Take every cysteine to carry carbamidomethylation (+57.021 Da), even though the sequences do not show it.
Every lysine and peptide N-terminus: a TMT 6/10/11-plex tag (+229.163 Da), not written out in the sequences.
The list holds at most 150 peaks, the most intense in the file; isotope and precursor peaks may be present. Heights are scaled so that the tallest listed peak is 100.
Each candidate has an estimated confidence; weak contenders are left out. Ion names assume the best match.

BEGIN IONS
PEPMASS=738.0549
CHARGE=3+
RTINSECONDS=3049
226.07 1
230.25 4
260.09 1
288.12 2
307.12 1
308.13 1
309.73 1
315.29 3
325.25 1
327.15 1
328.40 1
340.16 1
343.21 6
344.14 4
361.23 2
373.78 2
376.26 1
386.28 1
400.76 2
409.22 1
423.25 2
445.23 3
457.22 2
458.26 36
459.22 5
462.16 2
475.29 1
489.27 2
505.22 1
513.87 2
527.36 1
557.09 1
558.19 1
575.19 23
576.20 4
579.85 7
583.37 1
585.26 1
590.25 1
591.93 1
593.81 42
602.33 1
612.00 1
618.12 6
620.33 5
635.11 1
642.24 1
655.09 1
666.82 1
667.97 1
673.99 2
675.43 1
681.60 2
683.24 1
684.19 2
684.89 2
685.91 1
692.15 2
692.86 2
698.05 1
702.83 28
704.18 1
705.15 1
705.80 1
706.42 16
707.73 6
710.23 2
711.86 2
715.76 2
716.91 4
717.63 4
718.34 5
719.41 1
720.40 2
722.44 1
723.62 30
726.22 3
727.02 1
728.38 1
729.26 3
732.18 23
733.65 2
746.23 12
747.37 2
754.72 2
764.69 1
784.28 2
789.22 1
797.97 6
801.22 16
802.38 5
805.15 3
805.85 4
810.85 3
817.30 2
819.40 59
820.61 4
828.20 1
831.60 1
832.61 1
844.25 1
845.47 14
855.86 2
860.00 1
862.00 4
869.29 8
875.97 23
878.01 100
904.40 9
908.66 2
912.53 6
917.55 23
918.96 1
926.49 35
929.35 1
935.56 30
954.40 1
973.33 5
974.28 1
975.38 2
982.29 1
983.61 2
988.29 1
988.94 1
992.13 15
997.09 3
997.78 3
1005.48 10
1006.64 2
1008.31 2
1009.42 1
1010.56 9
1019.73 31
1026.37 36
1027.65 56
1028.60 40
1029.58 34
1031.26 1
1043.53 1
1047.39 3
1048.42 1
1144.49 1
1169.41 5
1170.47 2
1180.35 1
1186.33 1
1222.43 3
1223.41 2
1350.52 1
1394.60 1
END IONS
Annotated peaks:
| m/z | ion |
|---|---|
| 361.23 | y2 |
| 462.16 | y3 |
| 575.19 | y4 |
| 288.12 | y4++ |
| 801.22 | y6 |
| 1026.37 | y8 |
| 620.33 | y10++ |
| 684.19 | y11++ |
| 797.97 | y13++ |
| 878.01 | y14++ |
| 935.56 | y15++ |
| 343.21 | b1 |
| 458.26 | b2 |
| 618.12 | b3 |
| 746.23 | b4 |
| 845.47 | b5 |
| 973.33 | b6 |
| 593.81 | b8++ |
| 706.42 | b10++ |
| 819.40 | b12++ |
| 875.97 | b13++ |
| 926.49 | b14++ |
| 1019.73 | b15++ |
| 729.26 | b4-NH3 |
| 917.55 | b14-H2O++ |
| 1010.56 | b15-H2O++ |
| 315.29 | a1 |
| 732.18 | precursor-H2O+++ |
| 459.22 | b2 13C |
| 576.20 | y4 13C |
| 747.37 | b4 13C |
| 802.38 | y6 13C |
| 974.28 | b6 13C |
Candidate: LDCQVQGRPQPEITWR - 0.99
Modified residues: only the fixed ones
Calculated mass: 2211.1422 Da
Precursor mass error: +0.3 ppm
Bond coverage: 12 of 15
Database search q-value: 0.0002
Precursor neutral mass: 2211.143 Da
Stretches of unproven order: G7-R8, P9-Q10, P11-E12

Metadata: The specimen is from Mus musculus. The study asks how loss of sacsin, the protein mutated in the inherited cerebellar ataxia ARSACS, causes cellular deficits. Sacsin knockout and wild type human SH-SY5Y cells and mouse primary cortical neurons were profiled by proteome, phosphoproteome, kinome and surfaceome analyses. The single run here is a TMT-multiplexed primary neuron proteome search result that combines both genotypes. The digest was prepared with trypsin. Fragmentation type: CID. Fragment tolerance: 0.5 m/z.